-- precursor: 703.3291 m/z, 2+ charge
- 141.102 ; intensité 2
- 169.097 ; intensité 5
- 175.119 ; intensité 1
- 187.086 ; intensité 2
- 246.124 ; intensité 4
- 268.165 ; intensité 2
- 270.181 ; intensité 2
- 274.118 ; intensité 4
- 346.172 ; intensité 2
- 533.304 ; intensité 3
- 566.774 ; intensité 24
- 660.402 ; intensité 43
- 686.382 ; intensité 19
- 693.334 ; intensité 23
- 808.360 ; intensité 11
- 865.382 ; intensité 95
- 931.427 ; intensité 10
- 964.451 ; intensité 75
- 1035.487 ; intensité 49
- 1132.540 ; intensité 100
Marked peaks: 175.119 is y1+ +R; 533.304 is y5+; 693.334 is y6+ +C(+57.02); 808.360 is y7+ +N(+0.98); 865.382 is y8+ +G; 964.451 is y9+ +V; 1035.487 is y10+ +A; 1132.540 is y11+ +P; 566.774 is y11++; 274.118 is b2+ +SW; 246.124 is a2+; 141.102 is int PA-CO; 169.097 is int PA; 268.165 is int PAV
Best hit: SWPAVGN(+0.98)C(+57.02)SSALR
Probability: 0.99
Modified residues: deamidation on N7 and carbamidomethylation on C8
Chemical formula: C59H92N18O20S
Matched intensity: 84%
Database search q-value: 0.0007
Observed mass: 1404.644 Da
Residues the ladder does not order: S1-W2, S9-L12

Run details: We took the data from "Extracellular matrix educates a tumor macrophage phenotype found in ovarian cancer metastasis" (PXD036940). The sample originates from Homo sapiens. Experimental condition: clinical group: ovarian cancer metastasis; extract: ECM enrichment, urea solubilization, trypsin digest. Enzymatic digestion was performed using trypsin. Source instrument: Q Exactive.